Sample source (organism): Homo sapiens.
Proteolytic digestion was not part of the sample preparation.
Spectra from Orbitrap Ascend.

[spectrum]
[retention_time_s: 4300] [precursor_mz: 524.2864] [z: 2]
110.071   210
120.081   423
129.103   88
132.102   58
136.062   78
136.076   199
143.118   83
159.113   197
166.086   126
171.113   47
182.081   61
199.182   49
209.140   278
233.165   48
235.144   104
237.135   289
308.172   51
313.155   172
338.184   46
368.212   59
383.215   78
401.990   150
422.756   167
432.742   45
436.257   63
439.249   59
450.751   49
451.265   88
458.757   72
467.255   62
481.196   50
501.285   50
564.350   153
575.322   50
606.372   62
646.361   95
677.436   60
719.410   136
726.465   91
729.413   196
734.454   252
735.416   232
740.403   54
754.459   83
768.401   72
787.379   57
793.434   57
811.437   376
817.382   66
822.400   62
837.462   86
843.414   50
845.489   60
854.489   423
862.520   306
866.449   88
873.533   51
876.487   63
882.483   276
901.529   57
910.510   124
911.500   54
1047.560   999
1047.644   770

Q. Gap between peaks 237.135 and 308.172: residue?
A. The spacing of 71.037 matches alanine (A), whose residue mass is 71.037.

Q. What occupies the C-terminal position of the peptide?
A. F, that is, phenylalanine.

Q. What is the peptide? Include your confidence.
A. HVAKVAEFF, probability 0.99

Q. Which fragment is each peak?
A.
- 166.086: y1 +F
- 313.155: y2 +F
- 740.403: y6
- 811.437: y7 +A
- 910.510: y8 +V
- 237.135: b2 +HV
- 308.172: b3 +A
- 606.372: b6 +KVA
- 735.416: b7 +E
- 368.212: b7^2
- 882.483: b8 +F
- 432.742: b8-H2O^2
- 209.140: a2
- 854.489: a8
- 1047.560: p
- 110.071: immonium H
- 120.081: immonium F
Apparently also in the isolation window: SVQGIIIYR (2+), giving y2 338.184, y3 451.265, y4 564.350, y5 677.436, y6 734.454, y7 862.520